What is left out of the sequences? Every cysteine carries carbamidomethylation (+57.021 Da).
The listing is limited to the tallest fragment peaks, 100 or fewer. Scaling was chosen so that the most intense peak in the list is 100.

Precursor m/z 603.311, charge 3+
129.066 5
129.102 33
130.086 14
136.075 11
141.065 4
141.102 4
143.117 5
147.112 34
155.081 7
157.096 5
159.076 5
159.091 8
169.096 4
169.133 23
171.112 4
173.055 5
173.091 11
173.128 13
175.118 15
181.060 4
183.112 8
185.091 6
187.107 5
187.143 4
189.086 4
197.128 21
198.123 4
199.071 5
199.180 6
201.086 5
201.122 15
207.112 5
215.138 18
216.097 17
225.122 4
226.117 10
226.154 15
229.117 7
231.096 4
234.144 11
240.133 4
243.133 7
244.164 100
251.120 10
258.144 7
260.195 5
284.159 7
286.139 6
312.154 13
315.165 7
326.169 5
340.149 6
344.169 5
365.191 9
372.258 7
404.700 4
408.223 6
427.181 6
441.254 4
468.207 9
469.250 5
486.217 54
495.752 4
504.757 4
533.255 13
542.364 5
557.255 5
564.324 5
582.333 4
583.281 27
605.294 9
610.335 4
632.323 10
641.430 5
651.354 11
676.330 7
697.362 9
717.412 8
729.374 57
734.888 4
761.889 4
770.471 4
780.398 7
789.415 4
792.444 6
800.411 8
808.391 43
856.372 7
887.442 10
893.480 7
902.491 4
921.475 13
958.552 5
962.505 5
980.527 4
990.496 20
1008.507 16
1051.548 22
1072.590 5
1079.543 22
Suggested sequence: [-17.0265]-QDISRPQLSAPVSSDPK - 98%
Mods: cyclisation to pyroglutamate on the N-terminus | Formula: C77H126N22O28 | Monoisotopic mass: 1806.9112 Da | Intensity explained: 66% | Bond coverage: 11 of 16 | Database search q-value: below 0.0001 | Protein match: Envoplakin a (evpla, A0A671YGU6) | Measured neutral mass: 1806.911 Da | Order not fixed by the main ion series: Q1-I3, P6-Q7, S13-D15
Assigned peaks: 129.102 y1-H2O | 130.086 y1-NH3 | 141.065 int SA-H2O | 141.102 int AP-CO | 147.112 y1 | 159.076 int SA | 169.096 int AP | 169.133 int PV-CO | 173.128 int IS-CO | 183.112 int IS-H2O | 187.107 int VS | 197.128 int PV | 198.123 int PQ-CO | 199.071 a2 | 201.122 int IS | 226.117 int PQ | 226.154 y2-H2O | 229.117 int DI | 244.164 y2 | 284.159 int PVS | 312.154 a3 | 340.149 b3 | 365.191 y7++ | 404.700 b7++ | 427.181 b4 | 469.250 int SRPQ | 486.217 int PVSSD | 495.752 b9-H2O++ | 504.757 b9++ | 533.255 y5 | 583.281 b5 | 632.323 y6 | 729.374 y7 | 734.888 y14++ | 780.398 a7 | 800.411 y8 | 808.391 b7 | 887.442 y9 | 893.480 a8 | 921.475 b8 | 990.496 b9-H2O | 1008.507 b9 | 1051.548 a10 | 1079.543 b10

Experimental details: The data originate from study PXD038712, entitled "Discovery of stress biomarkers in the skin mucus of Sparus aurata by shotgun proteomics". Origin (species): Sparus aurata. Sample details: material: skin mucus; treatment: hypoxia. Proteins were proteolysed with trypsin. Recorded on Q Exactive.